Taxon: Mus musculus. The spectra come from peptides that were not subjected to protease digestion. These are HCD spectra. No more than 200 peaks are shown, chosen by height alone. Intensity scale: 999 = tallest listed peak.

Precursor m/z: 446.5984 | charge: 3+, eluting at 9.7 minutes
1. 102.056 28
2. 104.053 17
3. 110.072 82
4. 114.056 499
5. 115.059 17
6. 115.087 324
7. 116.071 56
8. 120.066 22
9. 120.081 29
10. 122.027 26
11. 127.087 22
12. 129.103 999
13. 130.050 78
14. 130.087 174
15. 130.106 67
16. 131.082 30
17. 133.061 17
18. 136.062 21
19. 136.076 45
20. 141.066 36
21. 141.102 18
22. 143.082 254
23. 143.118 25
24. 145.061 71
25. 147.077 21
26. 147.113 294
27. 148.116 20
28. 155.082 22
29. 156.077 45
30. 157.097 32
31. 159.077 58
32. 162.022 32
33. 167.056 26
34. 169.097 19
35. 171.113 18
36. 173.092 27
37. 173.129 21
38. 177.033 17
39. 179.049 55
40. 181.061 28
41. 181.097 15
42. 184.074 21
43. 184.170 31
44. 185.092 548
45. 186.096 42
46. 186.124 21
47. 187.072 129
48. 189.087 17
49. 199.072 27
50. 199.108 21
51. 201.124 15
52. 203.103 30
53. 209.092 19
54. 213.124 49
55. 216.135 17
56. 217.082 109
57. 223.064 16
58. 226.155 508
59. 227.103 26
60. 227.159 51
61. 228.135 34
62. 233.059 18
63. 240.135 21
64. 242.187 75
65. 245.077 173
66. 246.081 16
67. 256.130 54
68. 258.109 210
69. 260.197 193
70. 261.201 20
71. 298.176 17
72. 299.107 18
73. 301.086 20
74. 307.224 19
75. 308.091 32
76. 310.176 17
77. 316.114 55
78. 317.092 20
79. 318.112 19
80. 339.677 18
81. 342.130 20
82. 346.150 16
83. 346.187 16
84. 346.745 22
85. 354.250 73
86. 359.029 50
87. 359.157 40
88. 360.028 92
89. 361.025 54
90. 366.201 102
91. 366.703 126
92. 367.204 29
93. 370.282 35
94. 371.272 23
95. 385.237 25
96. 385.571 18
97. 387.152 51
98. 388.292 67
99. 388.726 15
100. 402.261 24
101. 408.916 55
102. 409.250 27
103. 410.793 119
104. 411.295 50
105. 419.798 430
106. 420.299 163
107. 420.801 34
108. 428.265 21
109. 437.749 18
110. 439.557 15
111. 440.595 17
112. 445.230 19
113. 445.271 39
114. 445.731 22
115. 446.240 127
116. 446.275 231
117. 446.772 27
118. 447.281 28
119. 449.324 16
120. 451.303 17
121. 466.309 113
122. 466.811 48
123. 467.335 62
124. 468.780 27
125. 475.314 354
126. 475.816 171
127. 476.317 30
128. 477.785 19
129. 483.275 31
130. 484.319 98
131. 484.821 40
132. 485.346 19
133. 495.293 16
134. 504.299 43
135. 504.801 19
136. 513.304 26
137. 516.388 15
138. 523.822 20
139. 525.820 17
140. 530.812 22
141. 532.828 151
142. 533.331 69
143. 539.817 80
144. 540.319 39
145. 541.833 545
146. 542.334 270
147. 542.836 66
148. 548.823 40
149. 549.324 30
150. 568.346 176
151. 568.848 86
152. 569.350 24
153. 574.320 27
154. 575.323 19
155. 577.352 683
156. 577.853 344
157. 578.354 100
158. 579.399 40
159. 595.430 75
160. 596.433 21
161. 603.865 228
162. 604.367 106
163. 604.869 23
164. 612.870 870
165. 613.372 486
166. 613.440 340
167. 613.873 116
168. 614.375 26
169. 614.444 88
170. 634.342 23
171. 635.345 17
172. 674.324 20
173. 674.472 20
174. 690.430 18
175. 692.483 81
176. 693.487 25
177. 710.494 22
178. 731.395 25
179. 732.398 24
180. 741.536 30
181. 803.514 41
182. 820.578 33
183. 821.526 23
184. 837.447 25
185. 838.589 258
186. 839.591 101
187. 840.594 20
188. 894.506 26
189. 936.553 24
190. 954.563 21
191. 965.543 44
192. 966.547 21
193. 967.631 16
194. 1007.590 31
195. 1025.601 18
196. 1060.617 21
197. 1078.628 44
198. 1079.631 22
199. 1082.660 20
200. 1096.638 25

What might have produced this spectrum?
(+42.01)-AAADEPKPKKLK
ID confidence: 99%

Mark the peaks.
Imm-E (102.06) | b1 (114.06) | b1 M+1 (115.06) | internal AA-CO (115.09) | y1-H2O (129.10) | y1-NH3 (130.09) | y1-H2O M+1 (130.11) | internal AA (143.08) | y1 (147.11) | y1 M+1 (148.12) | a2 (157.10) | internal AD-CO (159.08) | b2 (185.09) | b2 M+1 (186.10) | internal AD (187.07) | internal EP-CO (199.11) | internal EP-H2O (209.09) | internal DE-CO (217.08) | internal PK (226.16) | internal EP (227.10) | internal PK M+1 (227.16) | a3 (228.14) | y2-H2O (242.19) | internal DE (245.08) | internal DE M+1 (246.08) | b3 (256.13) | internal AAD (258.11) | y2 (260.20) | y2 M+1 (261.20) | y5++ (307.22) | internal ADE (316.11) | internal DEP (342.13) | internal KPK (354.25) | y3-H2O (370.28) | y6++ (371.27) | y10+++ (385.24) | y10+++ M+1 (385.57) | internal AADE (387.15) | y3 (388.29) | y11+++ (408.92) | y11+++ M+1 (409.25) | y7++ (419.80) | y7++ M+1 (420.30) | y7++ M+2 (420.80) | prec-H2O+++ (440.60) | internal PKPK (451.30) | internal PKKL (467.34) | y8-H2O++ (475.31) | y8-H2O++ M+1 (475.82) | y8-H2O++ M+2 (476.32) | y8++ (484.32) | y8++ M+1 (484.82) | y4 (516.39) | y9-H2O++ (532.83) | y9-H2O++ M+1 (533.33) | y9++ (541.83) | y9++ M+1 (542.33) | y9++ M+2 (542.84) | y10-H2O++ (568.35) | y10-H2O++ M+1 (568.85) | y10-H2O++ M+2 (569.35) | y10++ (577.35) | y10++ M+1 (577.85) | y10++ M+2 (578.35) | internal PKPKK (579.40) | y11-H2O++ (603.87) | y11-H2O++ M+1 (604.37) | y11-H2O++ M+2 (604.87) | y11++ (612.87) | y11++ M+1 (613.37) | y5 (613.44) | y11++ M+2 (613.87) | y11++ M+3 (614.38) | y5 M+1 (614.44) | internal PKPKKL (692.48) | internal PKPKKL M+1 (693.49) | y6 (741.54) | y7 (838.59) | y7 M+1 (839.59) | y7 M+2 (840.59) | y8 (967.63) | y9 (1082.66)